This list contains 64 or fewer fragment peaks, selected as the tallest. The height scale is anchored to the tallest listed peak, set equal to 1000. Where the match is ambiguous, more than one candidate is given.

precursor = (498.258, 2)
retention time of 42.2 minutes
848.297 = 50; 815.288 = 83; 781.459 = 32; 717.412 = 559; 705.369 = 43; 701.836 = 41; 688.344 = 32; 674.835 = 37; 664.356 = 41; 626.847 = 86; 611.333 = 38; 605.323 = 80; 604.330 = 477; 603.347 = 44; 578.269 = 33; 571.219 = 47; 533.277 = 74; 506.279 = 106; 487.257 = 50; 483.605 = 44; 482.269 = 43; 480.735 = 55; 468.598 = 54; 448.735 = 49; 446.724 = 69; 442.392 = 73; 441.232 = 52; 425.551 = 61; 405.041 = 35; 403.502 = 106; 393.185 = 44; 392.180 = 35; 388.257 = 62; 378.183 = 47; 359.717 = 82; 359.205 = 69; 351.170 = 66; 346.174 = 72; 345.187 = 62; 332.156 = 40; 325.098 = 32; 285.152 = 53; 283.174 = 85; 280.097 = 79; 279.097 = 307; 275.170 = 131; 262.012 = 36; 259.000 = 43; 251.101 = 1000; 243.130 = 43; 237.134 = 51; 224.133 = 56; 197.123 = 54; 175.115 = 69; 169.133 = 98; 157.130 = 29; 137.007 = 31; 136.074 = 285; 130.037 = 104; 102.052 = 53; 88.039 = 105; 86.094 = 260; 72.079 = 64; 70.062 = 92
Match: DYIESLGAK 85%
PTMs: none
Theoretical neutral mass: 994.4971 Da
Cleavages seen: 4 of 8
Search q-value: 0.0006
Source protein: Hsc70-interacting protein (L484_018995, W9QUF2)
Position in protein: 33-41
Order taken from the database: D1-Y2, E4-S5, G7-K9
Peak identities: Imm-L/I = 86.094, a1 = 88.039, Imm-Y = 136.074, a2 = 251.101, y3 = 275.170, b2 = 279.097, y7 2+ = 359.205, y4 = 388.257, b3 = 392.180, y6 = 604.330, y7 = 717.412

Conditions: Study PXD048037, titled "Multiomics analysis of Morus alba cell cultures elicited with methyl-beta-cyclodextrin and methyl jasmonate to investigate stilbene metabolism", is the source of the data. Taxonomy: Morus alba. Recorded for this sample: material: suspension culture cells; extract: total protein, phenol extraction, tryptic digest. The proteins had been digested by trypsin. Peptides were fragmented with CID and the spectra were recorded on 6550 iFunnel Q-TOF LC/MS.